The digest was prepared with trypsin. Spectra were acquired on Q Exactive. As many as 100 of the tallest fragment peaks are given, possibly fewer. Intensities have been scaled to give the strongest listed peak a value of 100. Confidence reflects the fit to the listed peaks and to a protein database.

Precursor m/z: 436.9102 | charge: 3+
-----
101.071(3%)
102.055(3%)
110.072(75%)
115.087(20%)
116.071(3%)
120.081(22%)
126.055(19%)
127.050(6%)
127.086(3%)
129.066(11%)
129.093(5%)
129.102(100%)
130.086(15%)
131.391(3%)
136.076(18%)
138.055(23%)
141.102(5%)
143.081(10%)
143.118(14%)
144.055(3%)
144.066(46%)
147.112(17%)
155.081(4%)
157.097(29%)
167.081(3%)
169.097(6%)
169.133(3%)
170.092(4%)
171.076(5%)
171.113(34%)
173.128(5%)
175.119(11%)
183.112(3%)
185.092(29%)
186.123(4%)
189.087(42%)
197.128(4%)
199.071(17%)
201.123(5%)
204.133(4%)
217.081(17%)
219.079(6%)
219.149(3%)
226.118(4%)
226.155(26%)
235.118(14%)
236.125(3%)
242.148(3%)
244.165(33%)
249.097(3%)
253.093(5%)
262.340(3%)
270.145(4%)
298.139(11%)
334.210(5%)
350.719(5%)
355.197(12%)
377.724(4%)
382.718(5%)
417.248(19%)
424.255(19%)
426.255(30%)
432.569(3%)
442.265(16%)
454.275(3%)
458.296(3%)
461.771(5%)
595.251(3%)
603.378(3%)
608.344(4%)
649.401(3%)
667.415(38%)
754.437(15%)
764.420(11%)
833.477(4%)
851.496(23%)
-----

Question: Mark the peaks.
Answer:
m/z 147.112: y1
m/z 244.165: y2
m/z 442.265: y4
m/z 667.415: y6
m/z 334.210: y6++
m/z 754.437: y7
m/z 377.724: y7++
m/z 851.496: y8
m/z 426.255: y8++
m/z 461.771: y9++
m/z 217.081: b2
m/z 129.102: y1-H2O
m/z 130.086: y1-NH3
m/z 226.155: y2-H2O
m/z 424.255: y4-H2O
m/z 649.401: y6-H2O
m/z 833.477: y8-H2O
m/z 417.248: y8-H2O++
m/z 199.071: b2-H2O
m/z 298.139: b3-H2O
m/z 189.087: a2
m/z 242.148: internal-VAA

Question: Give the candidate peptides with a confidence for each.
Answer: DTVAAPSPKPTPK - 99%

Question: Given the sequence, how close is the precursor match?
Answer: Theory gives m/z 436.9101; the error is then +0.2 ppm.

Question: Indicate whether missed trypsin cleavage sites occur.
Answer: Count: 0.

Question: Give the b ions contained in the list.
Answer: b2.

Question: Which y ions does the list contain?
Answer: y1, y2, y4, y6, y7, y8 and y9.